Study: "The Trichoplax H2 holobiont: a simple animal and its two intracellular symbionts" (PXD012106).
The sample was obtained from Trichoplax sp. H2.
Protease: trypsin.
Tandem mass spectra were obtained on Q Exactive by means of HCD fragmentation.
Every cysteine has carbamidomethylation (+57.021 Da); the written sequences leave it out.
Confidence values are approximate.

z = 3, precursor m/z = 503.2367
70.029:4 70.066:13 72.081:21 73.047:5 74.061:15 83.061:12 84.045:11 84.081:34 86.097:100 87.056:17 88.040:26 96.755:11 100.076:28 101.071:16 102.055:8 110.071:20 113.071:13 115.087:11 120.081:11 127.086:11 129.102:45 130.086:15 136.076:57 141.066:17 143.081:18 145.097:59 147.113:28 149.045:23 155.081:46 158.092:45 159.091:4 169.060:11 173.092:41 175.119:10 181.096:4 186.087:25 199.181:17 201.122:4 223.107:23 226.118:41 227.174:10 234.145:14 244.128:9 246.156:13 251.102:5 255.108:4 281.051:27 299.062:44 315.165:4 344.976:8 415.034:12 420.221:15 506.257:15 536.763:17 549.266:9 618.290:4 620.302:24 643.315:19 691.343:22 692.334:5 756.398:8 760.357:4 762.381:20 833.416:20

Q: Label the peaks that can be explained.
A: 147.113 y1 +K; 74.061 y1++; 506.257 y6; 643.315 y7 +H; 756.398 y8 +L; 536.763 y11++ +GQM; 618.290 y12++ +Y; 186.087 b2 +NA; 129.102 y1-H2O; 130.086 y1-NH3; 169.060 b2-NH3; 255.108 b3-H2O; 87.056 a1; 158.092 a2; 84.045 imm(Q-NH3); 84.081 imm(K-NH3); 86.097 imm(L/I); 101.071 imm(Q); 110.071 imm(H); 136.076 imm(Y)

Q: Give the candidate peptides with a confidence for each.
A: NASYGQMLHGGGSTK
Conf.: 99%

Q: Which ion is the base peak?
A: The identity of the m/z 86.097 peak is imm(L/I): the immonium ion of leucine or isoleucine.

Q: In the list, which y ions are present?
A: y1, y6, y7, y8, y11 and y12.

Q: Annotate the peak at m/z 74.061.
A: m/z 74.061 represents y1++, namely the last residue (K), charge 2+.

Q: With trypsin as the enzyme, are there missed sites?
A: There are none.